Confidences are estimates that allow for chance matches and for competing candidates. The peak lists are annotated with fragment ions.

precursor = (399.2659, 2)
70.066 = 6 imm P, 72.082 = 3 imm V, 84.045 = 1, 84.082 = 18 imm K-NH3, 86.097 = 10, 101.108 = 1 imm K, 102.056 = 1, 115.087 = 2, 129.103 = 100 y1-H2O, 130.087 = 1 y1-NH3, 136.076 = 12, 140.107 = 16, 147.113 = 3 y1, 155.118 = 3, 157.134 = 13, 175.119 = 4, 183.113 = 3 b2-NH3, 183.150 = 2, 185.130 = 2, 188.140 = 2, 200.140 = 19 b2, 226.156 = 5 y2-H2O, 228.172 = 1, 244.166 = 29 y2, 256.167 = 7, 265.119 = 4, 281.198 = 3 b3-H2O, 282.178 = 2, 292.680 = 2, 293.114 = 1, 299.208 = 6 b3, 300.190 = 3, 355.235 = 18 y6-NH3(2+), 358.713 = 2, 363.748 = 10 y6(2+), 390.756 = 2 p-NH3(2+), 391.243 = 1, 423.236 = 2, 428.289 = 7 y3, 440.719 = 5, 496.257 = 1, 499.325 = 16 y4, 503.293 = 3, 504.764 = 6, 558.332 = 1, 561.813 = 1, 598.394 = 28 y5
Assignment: AKVAK(+56.03)PK, fairly confident
Elemental formula: C37H68N10O9 | Calculated monoisotopic mass: 796.5171 Da | Matched intensity: 72% | Backbone bonds with an ion: 6 of 6 | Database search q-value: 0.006 | Species: Homo sapiens | Stretches of unproven order: none

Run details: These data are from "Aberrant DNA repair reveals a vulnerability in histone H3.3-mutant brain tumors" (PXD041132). This one is from Homo sapiens. Sample conditions: strain: U2OS; material: cells (histone gel bands from total extract). Digestion of the proteins employed trypsin. For these measurements the instrument was Q Exactive HF and fragmentation was done by HCD.